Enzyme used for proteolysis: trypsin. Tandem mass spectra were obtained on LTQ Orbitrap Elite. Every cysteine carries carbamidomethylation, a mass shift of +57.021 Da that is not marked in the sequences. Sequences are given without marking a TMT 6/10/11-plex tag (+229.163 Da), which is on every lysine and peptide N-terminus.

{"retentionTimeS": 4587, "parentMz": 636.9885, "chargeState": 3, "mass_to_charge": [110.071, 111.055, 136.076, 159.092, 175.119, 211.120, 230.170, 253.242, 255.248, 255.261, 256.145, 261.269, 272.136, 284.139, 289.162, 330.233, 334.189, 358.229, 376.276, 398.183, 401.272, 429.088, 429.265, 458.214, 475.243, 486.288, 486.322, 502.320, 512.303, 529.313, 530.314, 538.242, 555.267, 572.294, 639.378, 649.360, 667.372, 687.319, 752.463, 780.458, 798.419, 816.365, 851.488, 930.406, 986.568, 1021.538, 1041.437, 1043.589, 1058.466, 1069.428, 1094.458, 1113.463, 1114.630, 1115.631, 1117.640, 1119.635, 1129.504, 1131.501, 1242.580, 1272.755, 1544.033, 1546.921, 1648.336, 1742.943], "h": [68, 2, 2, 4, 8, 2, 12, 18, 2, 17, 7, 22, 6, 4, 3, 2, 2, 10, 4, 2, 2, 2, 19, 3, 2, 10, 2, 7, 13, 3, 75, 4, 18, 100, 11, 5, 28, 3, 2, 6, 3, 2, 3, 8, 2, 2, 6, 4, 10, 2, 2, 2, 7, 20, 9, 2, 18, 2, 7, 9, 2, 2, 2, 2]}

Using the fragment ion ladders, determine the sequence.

The neutral mass of the precursor (m/z 636.9885, 3+) is 1907.944 Da.

Stepping through the y ions from the C-terminus, beginning from water plus a proton (19.018):
y1 175.119: +156.101 = R
y2 289.162: +114.043 = N
y3 475.243: +186.081 = W
y4 572.294: +97.051 = P
y5 687.319: +115.025 = D
y6 816.365: +129.046 = E
y7 930.406: +114.041 = N
y8 1058.466: +128.060 = Q
y9 1129.504: +71.038 = A
y10 1242.580: +113.076 = L/I
From the end of the y ladder to the whole peptide (MH+): 666.37 = an unassigned stretch

b ions in order from the N-terminus, measured from a proton (1.007):
b1 358.229: +357.222 = Q with the terminal +229.16
b2 429.265: +71.036 = A
b3 530.314: +101.049 = T
b4 667.372: +137.058 = H
b5 780.458: +113.086 = L/I
b6 851.488: +71.030 = A

Match: QATHLAQNEDPWNR, calculated mass 1907.944 Da. The masses do not tell L from I, so that choice is not read from the ladders.

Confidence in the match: 0.99
Fragment annotation: 572.294 -> y4; 530.314 -> b3; 110.071 -> H immonium; 667.372 -> b4; 429.265 -> b2; 555.267 -> y4-NH3; 1129.504 -> y9; 512.303 -> b3-H2O; 230.170 -> cleaved tag; 639.378 -> a4; 358.229 -> b1; 1058.466 -> y8; 930.406 -> y7; 175.119 -> y1; 1242.580 -> y10; 502.320 -> a3; 256.145 -> int. PW-CO; 272.136 -> y2-NH3; 780.458 -> b5; 1041.437 -> y8-NH3; 649.360 -> b4-H2O; 159.092 -> W immonium; 284.139 -> int. PW; 289.162 -> y2; 851.488 -> b6; 458.214 -> y3-NH3; 687.319 -> y5; 401.272 -> a2; 334.189 -> b4++; 475.243 -> y3; 330.233 -> a1; 752.463 -> a5; 398.183 -> int. PWN; 816.365 -> y6